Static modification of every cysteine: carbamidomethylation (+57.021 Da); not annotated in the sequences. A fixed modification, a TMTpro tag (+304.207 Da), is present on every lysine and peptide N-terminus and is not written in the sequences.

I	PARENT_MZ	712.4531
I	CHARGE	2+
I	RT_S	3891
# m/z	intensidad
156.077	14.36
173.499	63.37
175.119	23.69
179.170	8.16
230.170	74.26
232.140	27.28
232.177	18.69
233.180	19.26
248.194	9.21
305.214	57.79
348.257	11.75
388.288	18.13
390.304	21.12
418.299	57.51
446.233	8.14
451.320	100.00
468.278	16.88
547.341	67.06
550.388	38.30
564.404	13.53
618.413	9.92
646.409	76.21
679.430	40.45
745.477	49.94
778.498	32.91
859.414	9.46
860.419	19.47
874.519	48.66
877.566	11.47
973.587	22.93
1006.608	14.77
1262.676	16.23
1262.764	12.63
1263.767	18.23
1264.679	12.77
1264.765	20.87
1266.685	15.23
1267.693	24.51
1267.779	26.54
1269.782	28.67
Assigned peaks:
- y1, 451.320
- b3, 646.409
- b2, 547.341
- cleaved tag, 305.214
- b1, 418.299
- b4, 745.477
- b5, 874.519
- y3, 679.430
- y2, 550.388
- y4, 778.498
- b6, 973.587
- a1, 390.304
- y6, 1006.608
- y5, 877.566
- a3, 618.413
Proposed peptide: LEVVEVK
Est. probability: 99%
Mods: only the fixed ones
Formula: C53[13C]14H116N10[15N]4O18
Precursor error: -1.9 ppm
Intensity explained: 55%
Backbone bonds with an ion: 6 of 6
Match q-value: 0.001
Organism: Rattus norvegicus

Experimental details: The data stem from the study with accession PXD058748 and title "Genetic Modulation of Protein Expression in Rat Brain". Sample source (organism): Rattus norvegicus. Sample conditions: material: whole brain. Peptides were produced with trypsin as the protease. Measured on Orbitrap Fusion (HCD).